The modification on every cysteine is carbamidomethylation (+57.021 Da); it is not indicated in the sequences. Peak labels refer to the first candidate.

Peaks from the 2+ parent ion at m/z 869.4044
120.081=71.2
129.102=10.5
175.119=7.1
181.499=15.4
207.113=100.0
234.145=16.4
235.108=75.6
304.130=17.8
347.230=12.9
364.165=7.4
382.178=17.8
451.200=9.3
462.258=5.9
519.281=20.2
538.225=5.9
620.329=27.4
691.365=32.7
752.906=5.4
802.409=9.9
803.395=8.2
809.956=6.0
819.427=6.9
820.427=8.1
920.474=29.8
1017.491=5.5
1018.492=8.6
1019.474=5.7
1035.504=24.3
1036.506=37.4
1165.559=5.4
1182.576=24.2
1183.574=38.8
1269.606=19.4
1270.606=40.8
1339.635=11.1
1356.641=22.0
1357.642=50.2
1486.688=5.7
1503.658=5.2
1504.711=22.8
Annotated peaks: 234.145 -> y2 +SK, 347.230 -> y3 +L, 462.258 -> y4 +D, 519.281 -> y5 +G, 620.329 -> y6 +T, 691.365 -> y7 +A, 819.427 -> y8 +Q, 920.474 -> y9 +T, 1035.504 -> y10 +D, 1182.576 -> y11 +F, 1269.606 -> y12 +S, 1356.641 -> y13 +S, 235.108 -> b2 +SF, 382.178 -> b3 +F, 129.102 -> y1-H2O, 802.409 -> y8-NH3, 1017.491 -> y10-H2O, 1486.688 -> y14-NH3, 364.165 -> b3-H2O, 451.200 -> b4-H2O, 207.113 -> a2, 120.081 -> imm F
Rank 1: SFFSSFDTQATGDLSK (very high, 99%)
Formula: C77H112N18O28; Theoretical neutral mass: 1736.7893 Da; Intensity explained: 65%; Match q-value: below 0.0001; From protein: Myosin light chain 2, putative (TGME49_297470, S8FBF7); Residues: 304-319

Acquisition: The sample was prepared from Toxoplasma gondii ME49. Recorded for this sample: strain: ME49; extract: in-gel tryptic digest. Protease: trypsin. The experiment used Orbitrap Eclipse as its mass spectrometer.